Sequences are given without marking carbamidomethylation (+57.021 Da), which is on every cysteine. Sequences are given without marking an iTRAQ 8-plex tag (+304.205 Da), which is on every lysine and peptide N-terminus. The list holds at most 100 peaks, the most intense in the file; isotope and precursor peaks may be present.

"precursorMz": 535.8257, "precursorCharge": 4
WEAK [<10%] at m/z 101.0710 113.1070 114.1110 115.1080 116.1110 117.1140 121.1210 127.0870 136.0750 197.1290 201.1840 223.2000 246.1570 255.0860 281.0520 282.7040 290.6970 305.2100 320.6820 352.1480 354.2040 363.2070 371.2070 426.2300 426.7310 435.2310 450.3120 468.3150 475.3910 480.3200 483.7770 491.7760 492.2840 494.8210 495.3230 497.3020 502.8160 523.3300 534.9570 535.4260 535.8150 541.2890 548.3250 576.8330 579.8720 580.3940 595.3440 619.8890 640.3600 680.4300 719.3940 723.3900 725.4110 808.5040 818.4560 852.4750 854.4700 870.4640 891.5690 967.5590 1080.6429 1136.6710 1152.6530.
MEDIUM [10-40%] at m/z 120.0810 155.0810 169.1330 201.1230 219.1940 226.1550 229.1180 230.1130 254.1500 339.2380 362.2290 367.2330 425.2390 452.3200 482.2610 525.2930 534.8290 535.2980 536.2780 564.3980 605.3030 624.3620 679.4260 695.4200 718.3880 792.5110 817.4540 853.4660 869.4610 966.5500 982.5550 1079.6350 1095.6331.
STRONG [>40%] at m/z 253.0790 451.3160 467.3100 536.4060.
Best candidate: no peptide assigned

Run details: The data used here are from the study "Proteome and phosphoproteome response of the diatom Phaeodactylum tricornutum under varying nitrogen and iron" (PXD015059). Sample origin: Phaeodactylum tricornutum. Sample conditions: material: cells. Protease for the digest: trypsin. Spectra from LTQ Orbitrap Velos.